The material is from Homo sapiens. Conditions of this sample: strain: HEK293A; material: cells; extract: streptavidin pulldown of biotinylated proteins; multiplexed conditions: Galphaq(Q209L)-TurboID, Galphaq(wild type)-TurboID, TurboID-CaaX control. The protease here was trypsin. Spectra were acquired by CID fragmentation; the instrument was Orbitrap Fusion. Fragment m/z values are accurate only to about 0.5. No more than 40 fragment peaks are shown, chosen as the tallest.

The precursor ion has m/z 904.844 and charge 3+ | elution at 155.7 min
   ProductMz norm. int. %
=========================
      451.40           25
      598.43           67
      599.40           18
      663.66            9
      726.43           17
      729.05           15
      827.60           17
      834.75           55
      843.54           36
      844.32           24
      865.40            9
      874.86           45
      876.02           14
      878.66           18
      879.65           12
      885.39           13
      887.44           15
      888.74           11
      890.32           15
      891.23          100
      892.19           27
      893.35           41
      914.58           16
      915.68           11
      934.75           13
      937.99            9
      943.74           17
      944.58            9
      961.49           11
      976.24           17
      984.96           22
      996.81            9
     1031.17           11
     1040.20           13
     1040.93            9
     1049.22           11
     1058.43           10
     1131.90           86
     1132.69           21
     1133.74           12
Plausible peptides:
#1 [TMTpro]-EAVSSAFFSLLQTLSTQFK[TMTpro], probability 0.90
Molecular formula: C113[13C]14H200N24[15N]4O36; Backbone bonds with an ion: 7 of 18; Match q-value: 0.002; Measured neutral mass: 2711.510 Da
Peaks accounted for: 451.40 (y(1)); 598.43 (y(2)); 599.40 (y(2) 13C); 726.43 (y(3)); 729.05 (b(11) 2+); 827.60 (y(4)); 834.75 (b(13)-H2O 2+); 843.54 (b(13) 2+); 891.23 (b(14)-H2O 2+); 914.58 (y(5)); 915.68 (y(5) 13C); 934.75 (b(15)-H2O 2+); 943.74 (b(15) 2+); 1049.22 (b(17)-H2O 2+); 1058.43 (b(17) 2+); 1131.90 (b(18) 2+)